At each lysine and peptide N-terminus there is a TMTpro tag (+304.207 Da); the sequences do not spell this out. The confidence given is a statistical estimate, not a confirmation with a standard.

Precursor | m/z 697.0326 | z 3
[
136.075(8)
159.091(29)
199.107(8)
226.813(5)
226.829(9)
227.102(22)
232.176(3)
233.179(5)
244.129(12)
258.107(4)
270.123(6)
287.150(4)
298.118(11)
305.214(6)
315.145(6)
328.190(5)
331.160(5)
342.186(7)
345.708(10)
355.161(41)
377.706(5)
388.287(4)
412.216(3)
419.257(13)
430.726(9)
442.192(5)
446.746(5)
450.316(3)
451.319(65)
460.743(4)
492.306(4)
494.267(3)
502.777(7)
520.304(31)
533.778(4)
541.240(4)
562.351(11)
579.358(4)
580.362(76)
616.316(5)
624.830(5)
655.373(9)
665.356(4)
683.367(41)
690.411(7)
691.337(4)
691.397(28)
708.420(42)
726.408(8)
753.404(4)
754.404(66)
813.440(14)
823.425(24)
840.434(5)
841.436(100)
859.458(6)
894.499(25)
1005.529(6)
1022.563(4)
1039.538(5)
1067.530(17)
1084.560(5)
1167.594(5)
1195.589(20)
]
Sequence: NTYASPEQWQEK
How sure: secure
Chemical formula: C81[13C]14H143N19[15N]4O29; Calculated mass: 2088.0773 Da; Bond coverage: 10 of 11; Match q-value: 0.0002; Neutral mass: 2088.076 Da; Stretches of unproven order: P6-E7
Fragment ions: imm. Y (136.075) | imm. W (159.091) | int(PE-CO) (199.107) | int(PE) (227.102) | int(EQ) (258.107) | int(QW-CO) (287.150) | whole tag (305.214) | int(QW) (315.145) | y3-H2O++ (345.708) | int(PEQ) (355.161) | b1 (419.257) | int(SPEQ) (442.192) | y1 (451.319) | a2 (492.306) | y5-H2O++ (502.777) | b2 (520.304) | int(PEQW) (541.240) | y2-H2O (562.351) | y2 (580.362) | y7-NH3++ (616.316) | y7++ (624.830) | a3 (655.373) | b3-H2O (665.356) | b3 (683.367) | y3-H2O (690.411) | y3-NH3 (691.397) | y3 (708.420) | a4 (726.408) | b4 (754.404) | a5 (813.440) | b5-H2O (823.425) | b5 (841.436) | y4 (894.499) | y5-NH3 (1005.529) | y5 (1022.563) | a7 (1039.538) | b7 (1067.530) | a8 (1167.594) | b8 (1195.589)

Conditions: Protease for the digest: trypsin. Instrument: Orbitrap Fusion Lumos.